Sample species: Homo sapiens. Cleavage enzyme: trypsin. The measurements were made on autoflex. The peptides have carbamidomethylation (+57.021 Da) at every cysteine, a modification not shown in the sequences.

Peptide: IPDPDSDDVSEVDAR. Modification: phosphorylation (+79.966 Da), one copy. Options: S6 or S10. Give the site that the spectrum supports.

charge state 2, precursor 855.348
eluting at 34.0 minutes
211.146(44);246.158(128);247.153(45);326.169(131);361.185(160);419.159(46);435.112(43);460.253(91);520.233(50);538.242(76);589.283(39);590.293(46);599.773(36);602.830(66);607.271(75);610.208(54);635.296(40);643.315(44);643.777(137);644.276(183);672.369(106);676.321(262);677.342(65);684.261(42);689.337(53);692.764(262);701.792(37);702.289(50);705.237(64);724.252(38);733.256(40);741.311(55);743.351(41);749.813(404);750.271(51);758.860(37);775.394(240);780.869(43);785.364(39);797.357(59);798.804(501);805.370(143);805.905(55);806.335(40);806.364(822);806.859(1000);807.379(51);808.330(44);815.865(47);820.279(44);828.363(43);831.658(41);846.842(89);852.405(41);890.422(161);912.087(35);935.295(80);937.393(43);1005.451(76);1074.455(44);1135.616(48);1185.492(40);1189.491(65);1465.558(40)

The signal assigned to y6 at 676.321, y7 at 775.394 and y8 at 890.422 is compatible with S6 and not with S10. S6 carries the modification: IPDPDS(+79.97)DDVSEVDAR.

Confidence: near certain, 99%
Peak annotations: 211.15 b2, 246.16 y2, 326.17 b3, 361.19 y3, 460.25 y4, 520.23 b5-H2O, 538.24 b5, 589.28 y5, 607.27 b6-H3PO4, 643.78 y12-H3PO4 2+, 644.28 y12-H3PO4 2+ iso1, 676.32 y6, 684.26 y12-NH3 2+, 692.76 y12 2+, 705.24 b6, 749.81 y14-H3PO4 2+, 750.27 y13 2+, 775.39 y7, 798.80 y14 2+, 806.36 p-H3PO4 2+, 806.86 p-H3PO4 2+ iso1, 820.28 b7, 846.84 p-NH3 2+, 890.42 y8, 935.30 b8, 1005.45 y9, 1074.46 y10-H3PO4, 1189.49 y11-H3PO4